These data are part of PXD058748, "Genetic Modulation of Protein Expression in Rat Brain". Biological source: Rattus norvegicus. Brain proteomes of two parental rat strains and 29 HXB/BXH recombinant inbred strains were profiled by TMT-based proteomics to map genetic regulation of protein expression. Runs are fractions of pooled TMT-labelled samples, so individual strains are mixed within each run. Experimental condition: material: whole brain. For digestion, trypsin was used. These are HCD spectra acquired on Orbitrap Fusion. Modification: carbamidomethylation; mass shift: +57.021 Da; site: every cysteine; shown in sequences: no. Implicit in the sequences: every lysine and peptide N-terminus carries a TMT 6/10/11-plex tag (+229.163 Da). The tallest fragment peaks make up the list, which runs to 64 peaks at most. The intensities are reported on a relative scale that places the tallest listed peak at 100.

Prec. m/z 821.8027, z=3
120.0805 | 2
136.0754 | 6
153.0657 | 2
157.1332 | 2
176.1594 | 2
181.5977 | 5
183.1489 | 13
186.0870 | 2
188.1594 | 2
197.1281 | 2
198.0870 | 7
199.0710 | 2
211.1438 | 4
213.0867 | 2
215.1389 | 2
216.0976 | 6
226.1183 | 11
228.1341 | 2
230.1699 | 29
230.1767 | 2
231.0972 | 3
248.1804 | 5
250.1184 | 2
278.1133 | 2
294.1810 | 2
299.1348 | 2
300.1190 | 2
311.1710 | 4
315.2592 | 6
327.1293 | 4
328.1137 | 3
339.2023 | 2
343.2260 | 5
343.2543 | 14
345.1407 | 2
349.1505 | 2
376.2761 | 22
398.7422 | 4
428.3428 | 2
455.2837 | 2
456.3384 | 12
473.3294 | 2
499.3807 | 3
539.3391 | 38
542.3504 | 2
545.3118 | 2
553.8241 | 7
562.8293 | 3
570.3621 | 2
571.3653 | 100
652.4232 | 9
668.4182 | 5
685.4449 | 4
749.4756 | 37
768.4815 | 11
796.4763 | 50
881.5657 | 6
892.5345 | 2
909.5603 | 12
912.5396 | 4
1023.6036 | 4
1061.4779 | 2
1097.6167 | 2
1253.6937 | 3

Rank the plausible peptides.
LLDPQINTEIANYPIYK (99%)

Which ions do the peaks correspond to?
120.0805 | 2 unknown
136.0754 | 6 imm(Y)
153.0657 | 2 unknown
157.1332 | 2 unknown
176.1594 | 2 unknown
181.5977 | 5 unknown
183.1489 | 13 internal PI-CO
186.0870 | 2 internal AN
188.1594 | 2 unknown
197.1281 | 2 unknown
198.0870 | 7 internal NT-H2O
199.0710 | 2 unknown
211.1438 | 4 internal PI
213.0867 | 2 internal DP
215.1389 | 2 unknown
216.0976 | 6 internal NT
226.1183 | 11 internal PQ
228.1341 | 2 internal IN
230.1699 | 29 tag ion
230.1767 | 2 unknown
231.0972 | 3 internal TE
248.1804 | 5 unknown
250.1184 | 2 internal NY-CO
278.1133 | 2 internal NY
294.1810 | 2 unknown
299.1348 | 2 unknown
300.1190 | 2 unknown
311.1710 | 4 unknown
315.2592 | 6 a1
327.1293 | 4 internal NTE-H2O
328.1137 | 3 unknown
339.2023 | 2 internal PQI
343.2260 | 5 unknown
343.2543 | 14 b1
345.1407 | 2 internal NTE
349.1505 | 2 internal ANY
376.2761 | 22 y1
398.7422 | 4 unknown
428.3428 | 2 a2
455.2837 | 2 unknown
456.3384 | 12 b2
473.3294 | 2 unknown
499.3807 | 3 unknown
539.3391 | 38 y2
542.3504 | 2 unknown
545.3118 | 2 unknown
553.8241 | 7 unknown
562.8293 | 3 unknown
570.3621 | 2 unknown
571.3653 | 100 b3
652.4232 | 9 y3
668.4182 | 5 b4
685.4449 | 4 unknown
749.4756 | 37 y4
768.4815 | 11 a5
796.4763 | 50 b5
881.5657 | 6 a6
892.5345 | 2 b6-NH3
909.5603 | 12 b6
912.5396 | 4 y5
1023.6036 | 4 b7
1061.4779 | 2 unknown
1097.6167 | 2 y7
1253.6937 | 3 b9